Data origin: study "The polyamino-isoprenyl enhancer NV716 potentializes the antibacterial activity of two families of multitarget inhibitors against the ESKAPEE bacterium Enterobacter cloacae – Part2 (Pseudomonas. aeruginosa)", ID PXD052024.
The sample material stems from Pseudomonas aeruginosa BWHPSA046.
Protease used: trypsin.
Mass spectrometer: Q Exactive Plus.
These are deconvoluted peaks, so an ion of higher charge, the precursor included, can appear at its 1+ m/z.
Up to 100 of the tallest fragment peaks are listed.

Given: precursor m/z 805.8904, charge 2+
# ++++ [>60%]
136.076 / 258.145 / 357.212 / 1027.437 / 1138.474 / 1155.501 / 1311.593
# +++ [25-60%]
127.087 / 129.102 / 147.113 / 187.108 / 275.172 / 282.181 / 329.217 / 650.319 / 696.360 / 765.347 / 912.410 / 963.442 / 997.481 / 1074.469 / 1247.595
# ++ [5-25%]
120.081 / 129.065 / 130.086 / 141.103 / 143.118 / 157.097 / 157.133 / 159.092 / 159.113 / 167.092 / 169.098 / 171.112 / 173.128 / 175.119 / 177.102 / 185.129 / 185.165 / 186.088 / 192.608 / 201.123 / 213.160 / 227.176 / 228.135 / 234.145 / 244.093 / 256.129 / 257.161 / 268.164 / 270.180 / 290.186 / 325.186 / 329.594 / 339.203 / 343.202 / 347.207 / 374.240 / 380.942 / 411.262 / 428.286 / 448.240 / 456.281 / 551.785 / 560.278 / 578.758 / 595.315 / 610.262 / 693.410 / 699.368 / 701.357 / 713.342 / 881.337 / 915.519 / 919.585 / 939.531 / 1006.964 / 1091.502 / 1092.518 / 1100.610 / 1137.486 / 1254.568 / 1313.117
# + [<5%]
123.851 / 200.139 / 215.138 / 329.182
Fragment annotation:
y1+	147.11
y2+	275.17
y3+	374.24
y5+	650.32
y6+	765.35
y7+	912.41
y8+	1027.44
y9+	1155.50
y10+	1254.57
y11+	1311.59
b2+	187.11
b4+	357.21
b5+	456.28
b7+	699.37
y1-H2O+	129.10
y1-NH3+	130.09
y2-H2O+	257.16
y2-NH3+	258.15
y8-CH4SO+	963.44
y9-CH4SO+	1091.50
y9-H2O+	1137.49
y9-NH3+	1138.47
y11-CH4SO+	1247.60
b2-H2O+	169.10
b3-H2O+	282.18
b4-H2O+	339.20
a2+	159.11
a4+	329.22
a5+	428.29
internal LG-CO	143.12
internal GV	157.10
internal LG	171.11
internal SL-CO	173.13
internal VQ-CO	200.14
internal SL	201.12
internal VQ	228.14
internal QD	244.09
internal LGV	270.18
imm. F	120.08
Matches:
  VSLGVQDFDM(ox)EVQK: 0.99
Modified residues: oxidation on M10 | Mass error: +0.3 ppm | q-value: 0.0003 | Residues the ladder does not order: V1-S2, M10-E11